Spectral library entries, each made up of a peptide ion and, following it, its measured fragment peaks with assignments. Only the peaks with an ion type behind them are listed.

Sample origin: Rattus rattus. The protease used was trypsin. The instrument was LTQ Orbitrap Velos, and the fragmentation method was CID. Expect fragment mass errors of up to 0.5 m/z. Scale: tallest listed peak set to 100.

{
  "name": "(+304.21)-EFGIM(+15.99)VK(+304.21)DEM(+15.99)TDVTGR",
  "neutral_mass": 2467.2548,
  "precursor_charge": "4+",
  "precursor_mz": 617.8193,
  "masses": [751.53, 715.70, 638.41, 859.75, 786.22, 736.66, 648.45, 573.46, 795.47, 898.55, 547.34, 434.36, 432.38, 333.33, 752.52, 581.34, 1039.54, 639.41, 772.90, 796.46, 727.59, 649.40, 837.47, 899.58, 997.61, 924.50],
  "heights": [100, 95, 94, 87, 72, 70, 50, 45, 43, 39, 38, 37, 32, 32, 27, 25, 24, 22, 22, 21, 19, 19, 18, 16, 11, 11],
  "ann": ["b4+", "b7++", "b3+", "y12++", "y11++", "y10++", "y6+", "y12+++", "y7+", "b5+", "y5+", "b1+", "y4+", "y3+", "b4+ isotope", "b2+", "y9+", "b3+ isotope", "b8++", "y7+ isotope", "y10-H2O++", "y6+ isotope", "b9++", "b5+ isotope", "b6+", "y8+"]
}
Assignment confidence: 0.99

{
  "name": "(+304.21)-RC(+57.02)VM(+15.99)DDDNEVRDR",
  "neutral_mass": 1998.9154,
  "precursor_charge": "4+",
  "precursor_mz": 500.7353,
  "masses": [394.92, 273.34, 609.25, 606.92, 452.46, 175.11, 509.93, 728.53, 429.29, 549.36, 434.17, 528.28, 567.17, 461.40, 290.22, 430.27],
  "heights": [100, 54, 34, 33, 31, 19, 17, 17, 15, 15, 12, 10, 9, 5, 4, 4],
  "ann": ["y6++", "y4++", "b12+++", "b7++", "y7++", "y1+", "y8++", "b9++", "y3-NH3+", "b6++", "b4++", "y4-NH3+", "y9++", "b1+", "y2+", "y3-NH3+ isotope"]
}
Assignment confidence: 0.99